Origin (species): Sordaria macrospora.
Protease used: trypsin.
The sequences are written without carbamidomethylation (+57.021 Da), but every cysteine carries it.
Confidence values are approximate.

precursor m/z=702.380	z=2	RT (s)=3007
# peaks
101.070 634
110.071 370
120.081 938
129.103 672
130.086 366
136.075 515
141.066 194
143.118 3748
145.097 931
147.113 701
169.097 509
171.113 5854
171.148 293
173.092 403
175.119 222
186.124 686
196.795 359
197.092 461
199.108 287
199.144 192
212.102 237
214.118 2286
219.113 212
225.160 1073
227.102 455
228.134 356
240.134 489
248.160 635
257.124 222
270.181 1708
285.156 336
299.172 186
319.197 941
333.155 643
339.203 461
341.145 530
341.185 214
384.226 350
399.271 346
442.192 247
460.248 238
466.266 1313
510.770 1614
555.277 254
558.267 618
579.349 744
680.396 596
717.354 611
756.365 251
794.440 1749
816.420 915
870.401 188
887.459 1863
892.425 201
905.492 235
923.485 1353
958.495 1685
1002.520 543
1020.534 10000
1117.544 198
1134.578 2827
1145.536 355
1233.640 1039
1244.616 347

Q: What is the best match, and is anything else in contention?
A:
1. AVVNPENTLFATK (99%)

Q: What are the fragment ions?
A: 1020.53: y9 | 171.11: b2 | 143.12: a2 | 1134.58: y10 | 214.12: internal VN | 794.44: y7 | 270.18: b3 | 510.77: y9²⁺ | 923.49: y8 | 466.27: y4 | 1233.64: y11 | 319.20: y3 | 120.08: imm(F) | 145.10: internal AT-CO | 579.35: y5 | 147.11: y1 | 186.12: internal VN-CO | 129.10: y1-H2O | 248.16: y2 | 680.40: y6 | 1002.52: y9-H2O | 341.15: internal NPE | 227.10: internal PE | 173.09: internal AT | 130.09: y1-NH3 | 384.23: b4 | 171.15: internal VV-CO | 199.11: internal PE-CO | 555.28: internal PENTL | 442.19: internal PENT | 212.10: internal NP | 219.11: internal FA | 1117.54: y10-NH3 | 199.14: internal VV

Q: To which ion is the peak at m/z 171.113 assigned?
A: That's b2 at m/z 171.113, in other words the first 2 residues (AV), charge 1+.